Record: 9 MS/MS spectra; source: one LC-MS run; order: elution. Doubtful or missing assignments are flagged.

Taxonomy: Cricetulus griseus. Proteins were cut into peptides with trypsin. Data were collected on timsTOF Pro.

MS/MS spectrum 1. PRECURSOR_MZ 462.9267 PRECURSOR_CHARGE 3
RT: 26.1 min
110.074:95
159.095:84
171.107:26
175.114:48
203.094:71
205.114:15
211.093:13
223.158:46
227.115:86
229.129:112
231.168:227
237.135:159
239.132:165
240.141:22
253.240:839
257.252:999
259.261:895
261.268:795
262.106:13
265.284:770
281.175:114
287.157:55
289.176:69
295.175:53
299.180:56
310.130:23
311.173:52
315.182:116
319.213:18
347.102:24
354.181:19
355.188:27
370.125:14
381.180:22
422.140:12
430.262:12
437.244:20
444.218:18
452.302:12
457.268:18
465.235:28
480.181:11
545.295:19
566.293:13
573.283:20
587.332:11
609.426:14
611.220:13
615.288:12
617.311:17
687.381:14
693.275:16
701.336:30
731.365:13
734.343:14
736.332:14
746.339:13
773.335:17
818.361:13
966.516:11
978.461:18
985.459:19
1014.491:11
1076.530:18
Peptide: unidentified

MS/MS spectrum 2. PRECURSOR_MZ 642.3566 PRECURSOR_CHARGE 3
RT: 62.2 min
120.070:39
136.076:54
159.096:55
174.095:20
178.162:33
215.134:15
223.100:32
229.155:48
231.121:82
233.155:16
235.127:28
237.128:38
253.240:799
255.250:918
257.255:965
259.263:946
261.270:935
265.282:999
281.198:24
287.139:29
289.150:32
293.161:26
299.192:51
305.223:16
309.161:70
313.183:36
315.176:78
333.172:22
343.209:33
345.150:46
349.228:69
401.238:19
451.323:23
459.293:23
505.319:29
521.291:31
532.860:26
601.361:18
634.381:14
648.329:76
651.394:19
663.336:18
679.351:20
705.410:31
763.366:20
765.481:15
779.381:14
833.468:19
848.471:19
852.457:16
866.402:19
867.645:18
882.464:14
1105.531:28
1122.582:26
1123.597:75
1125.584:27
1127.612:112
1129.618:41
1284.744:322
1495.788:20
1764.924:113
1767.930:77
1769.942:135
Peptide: [+304.2071]-PGAAEK[+304.2071]DSELSGR
Certainty: 0.60
Fragment assignments: 459.293 is b2; 601.361 is b4; 648.329 is y6; 763.366 is y7

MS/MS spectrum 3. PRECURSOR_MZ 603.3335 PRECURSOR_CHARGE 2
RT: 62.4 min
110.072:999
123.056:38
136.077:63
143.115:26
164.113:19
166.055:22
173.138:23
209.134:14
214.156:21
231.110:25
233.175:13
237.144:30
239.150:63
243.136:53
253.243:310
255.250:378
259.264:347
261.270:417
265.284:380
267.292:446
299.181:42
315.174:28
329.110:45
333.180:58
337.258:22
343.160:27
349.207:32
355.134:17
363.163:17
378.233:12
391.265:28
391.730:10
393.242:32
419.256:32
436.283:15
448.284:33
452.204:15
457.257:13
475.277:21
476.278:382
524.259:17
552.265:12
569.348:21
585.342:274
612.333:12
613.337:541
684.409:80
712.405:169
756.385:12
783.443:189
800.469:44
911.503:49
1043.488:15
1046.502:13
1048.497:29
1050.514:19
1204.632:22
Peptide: no confident match

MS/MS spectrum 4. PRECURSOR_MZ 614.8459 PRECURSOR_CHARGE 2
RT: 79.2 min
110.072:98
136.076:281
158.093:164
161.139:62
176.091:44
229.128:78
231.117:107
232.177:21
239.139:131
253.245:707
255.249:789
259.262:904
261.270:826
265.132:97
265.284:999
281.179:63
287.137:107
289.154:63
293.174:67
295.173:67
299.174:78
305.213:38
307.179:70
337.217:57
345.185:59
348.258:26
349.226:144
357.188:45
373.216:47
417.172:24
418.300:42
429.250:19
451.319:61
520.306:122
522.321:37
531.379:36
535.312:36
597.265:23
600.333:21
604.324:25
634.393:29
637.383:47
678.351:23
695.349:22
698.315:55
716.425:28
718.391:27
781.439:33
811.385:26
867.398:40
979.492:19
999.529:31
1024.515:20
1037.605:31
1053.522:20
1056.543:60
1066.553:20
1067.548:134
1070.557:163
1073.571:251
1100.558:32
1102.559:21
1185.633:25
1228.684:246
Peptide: [+304.2071]-LITYGSDR
Certainty: 0.40
Fragment assignments: 136.076 is imm Y; 158.093 is y1-NH3; 305.213 is tag ion; 417.172 is y4-NH3; 418.300 is b1; 531.379 is b2; 597.265 is y5; 698.315 is y6; 811.385 is y7; 1228.684 is precursor

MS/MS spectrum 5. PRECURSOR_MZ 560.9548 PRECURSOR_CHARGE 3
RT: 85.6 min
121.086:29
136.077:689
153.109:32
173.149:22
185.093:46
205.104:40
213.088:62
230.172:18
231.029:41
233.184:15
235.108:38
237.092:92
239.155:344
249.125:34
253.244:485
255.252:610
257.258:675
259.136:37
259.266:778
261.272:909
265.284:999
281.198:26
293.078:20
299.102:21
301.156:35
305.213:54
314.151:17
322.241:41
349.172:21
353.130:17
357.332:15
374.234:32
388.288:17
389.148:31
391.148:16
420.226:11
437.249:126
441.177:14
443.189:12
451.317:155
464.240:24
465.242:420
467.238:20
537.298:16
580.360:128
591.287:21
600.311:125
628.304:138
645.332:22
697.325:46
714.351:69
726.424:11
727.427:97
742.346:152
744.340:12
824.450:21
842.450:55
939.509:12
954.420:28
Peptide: not identified

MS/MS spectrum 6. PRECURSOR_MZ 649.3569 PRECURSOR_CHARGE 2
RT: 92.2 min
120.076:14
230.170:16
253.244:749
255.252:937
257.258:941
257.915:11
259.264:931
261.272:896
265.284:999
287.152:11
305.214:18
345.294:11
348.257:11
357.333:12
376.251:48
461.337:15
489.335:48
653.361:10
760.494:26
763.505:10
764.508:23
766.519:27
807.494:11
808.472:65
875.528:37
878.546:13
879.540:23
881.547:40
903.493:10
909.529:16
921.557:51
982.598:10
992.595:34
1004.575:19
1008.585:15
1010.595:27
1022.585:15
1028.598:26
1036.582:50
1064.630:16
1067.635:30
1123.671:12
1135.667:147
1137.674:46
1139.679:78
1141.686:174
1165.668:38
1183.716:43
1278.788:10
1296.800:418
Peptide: no confident match

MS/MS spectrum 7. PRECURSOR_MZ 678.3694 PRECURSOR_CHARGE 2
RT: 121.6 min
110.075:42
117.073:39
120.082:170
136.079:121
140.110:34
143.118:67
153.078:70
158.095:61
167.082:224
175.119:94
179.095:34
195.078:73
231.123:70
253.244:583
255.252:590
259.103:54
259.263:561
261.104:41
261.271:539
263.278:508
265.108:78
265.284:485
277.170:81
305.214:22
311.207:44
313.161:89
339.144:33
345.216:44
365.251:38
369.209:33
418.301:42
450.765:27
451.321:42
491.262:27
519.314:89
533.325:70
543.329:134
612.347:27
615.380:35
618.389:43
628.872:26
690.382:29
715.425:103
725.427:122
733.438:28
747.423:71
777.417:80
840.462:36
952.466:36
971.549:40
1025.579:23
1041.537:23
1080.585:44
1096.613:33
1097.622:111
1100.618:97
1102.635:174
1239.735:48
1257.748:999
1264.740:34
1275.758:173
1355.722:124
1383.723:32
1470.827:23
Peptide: no peptide assigned

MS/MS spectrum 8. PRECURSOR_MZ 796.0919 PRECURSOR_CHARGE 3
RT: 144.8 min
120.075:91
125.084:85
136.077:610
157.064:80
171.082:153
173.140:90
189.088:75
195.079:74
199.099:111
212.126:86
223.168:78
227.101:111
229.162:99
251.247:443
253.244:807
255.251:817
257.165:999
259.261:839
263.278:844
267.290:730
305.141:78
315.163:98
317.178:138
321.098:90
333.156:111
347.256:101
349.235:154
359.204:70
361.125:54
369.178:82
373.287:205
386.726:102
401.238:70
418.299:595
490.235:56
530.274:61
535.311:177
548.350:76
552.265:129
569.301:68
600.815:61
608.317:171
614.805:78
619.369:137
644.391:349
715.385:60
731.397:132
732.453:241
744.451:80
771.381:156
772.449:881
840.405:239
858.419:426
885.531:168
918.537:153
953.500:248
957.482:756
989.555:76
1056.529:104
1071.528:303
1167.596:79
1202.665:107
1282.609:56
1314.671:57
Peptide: not identified

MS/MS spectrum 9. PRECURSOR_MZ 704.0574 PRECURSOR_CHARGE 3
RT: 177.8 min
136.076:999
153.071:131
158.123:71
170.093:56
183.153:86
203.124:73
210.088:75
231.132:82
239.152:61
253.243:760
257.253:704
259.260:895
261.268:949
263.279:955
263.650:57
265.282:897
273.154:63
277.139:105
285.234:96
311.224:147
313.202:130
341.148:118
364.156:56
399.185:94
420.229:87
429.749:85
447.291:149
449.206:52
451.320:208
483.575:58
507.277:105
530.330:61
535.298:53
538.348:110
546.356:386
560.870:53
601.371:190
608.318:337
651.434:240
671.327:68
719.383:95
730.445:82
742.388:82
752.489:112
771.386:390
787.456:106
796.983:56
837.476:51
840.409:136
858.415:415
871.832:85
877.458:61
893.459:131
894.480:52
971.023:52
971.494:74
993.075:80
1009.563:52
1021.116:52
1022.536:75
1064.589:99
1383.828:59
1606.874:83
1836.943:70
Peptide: no reliable match